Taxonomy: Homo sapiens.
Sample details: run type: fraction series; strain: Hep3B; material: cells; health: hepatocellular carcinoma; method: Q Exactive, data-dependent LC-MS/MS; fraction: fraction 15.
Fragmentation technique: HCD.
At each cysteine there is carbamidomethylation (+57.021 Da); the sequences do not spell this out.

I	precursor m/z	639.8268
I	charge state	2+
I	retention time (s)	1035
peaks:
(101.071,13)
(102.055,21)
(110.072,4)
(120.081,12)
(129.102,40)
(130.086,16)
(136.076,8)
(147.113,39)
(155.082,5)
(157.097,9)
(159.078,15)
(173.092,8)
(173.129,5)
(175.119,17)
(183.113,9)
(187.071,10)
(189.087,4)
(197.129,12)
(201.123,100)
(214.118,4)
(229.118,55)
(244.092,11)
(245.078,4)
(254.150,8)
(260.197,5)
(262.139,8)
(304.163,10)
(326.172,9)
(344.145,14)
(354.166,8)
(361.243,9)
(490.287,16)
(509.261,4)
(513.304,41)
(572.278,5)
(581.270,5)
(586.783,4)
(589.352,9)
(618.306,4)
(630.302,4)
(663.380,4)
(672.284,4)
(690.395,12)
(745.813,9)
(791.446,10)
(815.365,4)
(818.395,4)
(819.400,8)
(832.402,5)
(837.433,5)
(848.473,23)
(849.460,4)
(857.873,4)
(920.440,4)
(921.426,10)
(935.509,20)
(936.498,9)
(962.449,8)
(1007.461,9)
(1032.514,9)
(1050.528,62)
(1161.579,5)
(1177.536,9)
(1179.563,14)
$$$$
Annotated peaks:
a2+: 201.123
y10+: 1050.528
b2+: 229.118
y1-H2O+: 129.102
y1+: 147.113
y8+: 848.473
immonium E: 102.055
y9+: 935.509
y4+: 490.287
y1-NH3+: 130.086
internal-GT: 159.078
b3+: 344.145
y11+: 1179.563
y6+: 690.395
y7+: 791.446
y3+: 361.243
y5+: 589.352
y10-H2O+: 1032.514
y2+: 260.197
b7-H2O+: 672.284
internal-ED: 245.078
Proposed peptides:
#1 VEDSGTTVETIK, 99%
Elemental formula: C53H91N13O23 | Calculated monoisotopic mass: 1277.6351 Da | Precursor error: +3.1 ppm | Share of listed intensity explained: 59% | Species: Homo sapiens | Precursor neutral mass: 1277.639 Da